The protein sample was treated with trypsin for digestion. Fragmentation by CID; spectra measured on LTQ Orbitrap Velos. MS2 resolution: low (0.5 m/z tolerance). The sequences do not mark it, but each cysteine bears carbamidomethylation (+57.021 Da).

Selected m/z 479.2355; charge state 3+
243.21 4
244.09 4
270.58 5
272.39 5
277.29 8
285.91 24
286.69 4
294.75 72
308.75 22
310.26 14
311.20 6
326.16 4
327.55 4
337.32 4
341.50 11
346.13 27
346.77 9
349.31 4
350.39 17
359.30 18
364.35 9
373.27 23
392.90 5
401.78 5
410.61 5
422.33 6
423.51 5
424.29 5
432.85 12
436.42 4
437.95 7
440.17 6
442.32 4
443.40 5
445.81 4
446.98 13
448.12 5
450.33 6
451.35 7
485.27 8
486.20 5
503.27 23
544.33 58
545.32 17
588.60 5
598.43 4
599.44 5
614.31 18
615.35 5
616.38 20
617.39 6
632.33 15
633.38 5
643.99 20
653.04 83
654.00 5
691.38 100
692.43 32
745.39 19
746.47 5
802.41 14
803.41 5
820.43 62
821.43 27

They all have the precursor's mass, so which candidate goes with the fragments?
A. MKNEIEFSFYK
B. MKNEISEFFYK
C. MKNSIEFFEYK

A

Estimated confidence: 0.99
Ions assigned: y2 (310.26); y4 (544.33); y5 (691.38); y6 (820.43); y10++ (653.04); b4 (503.27); b5 (616.38); b5++ (308.75); b6 (745.39); b6++ (373.27); b7++ (446.98); y6-H2O (802.41); y10-H2O++ (643.99); b4-H2O (485.27); b6-H2O++ (364.35); y4 iso1 (545.32); b5 iso1 (617.39); y5 iso1 (692.43); b6 iso1 (746.47); y6 iso1 (821.43)